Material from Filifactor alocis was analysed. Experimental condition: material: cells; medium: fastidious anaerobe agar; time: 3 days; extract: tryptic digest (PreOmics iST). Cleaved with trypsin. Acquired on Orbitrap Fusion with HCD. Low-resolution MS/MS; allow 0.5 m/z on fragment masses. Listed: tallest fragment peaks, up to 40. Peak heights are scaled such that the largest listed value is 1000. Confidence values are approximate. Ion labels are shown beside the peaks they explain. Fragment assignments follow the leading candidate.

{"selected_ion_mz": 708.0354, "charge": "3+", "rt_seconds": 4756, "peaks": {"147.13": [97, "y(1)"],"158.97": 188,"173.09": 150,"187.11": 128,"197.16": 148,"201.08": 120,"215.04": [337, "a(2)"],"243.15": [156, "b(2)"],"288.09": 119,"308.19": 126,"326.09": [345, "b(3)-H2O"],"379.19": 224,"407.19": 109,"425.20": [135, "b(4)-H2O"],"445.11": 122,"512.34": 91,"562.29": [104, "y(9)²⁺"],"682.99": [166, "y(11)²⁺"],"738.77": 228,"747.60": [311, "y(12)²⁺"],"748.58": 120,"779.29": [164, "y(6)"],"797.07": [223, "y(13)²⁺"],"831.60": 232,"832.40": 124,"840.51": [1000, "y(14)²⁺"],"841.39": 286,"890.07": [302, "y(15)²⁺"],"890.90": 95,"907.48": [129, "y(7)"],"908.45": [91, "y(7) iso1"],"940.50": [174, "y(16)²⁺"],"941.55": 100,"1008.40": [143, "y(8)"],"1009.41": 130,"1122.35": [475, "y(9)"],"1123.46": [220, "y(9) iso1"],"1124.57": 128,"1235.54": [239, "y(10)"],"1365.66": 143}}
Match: ELTVSVEEINTQFDELKK
Probability: 0.99
Mods: none; Monoisotopic mass: 2121.0841 Da; Precursor error: +0.1 ppm; Explained intensity: 61%; Backbone bonds with an ion: 12 of 17; Protein match: PPIC-type PPIASE domain protein (HMPREF0389_00275, D6GRR9); Precursor neutral mass: 2121.084 Da; Order not shown by the fragments: E1-L2, F13-K17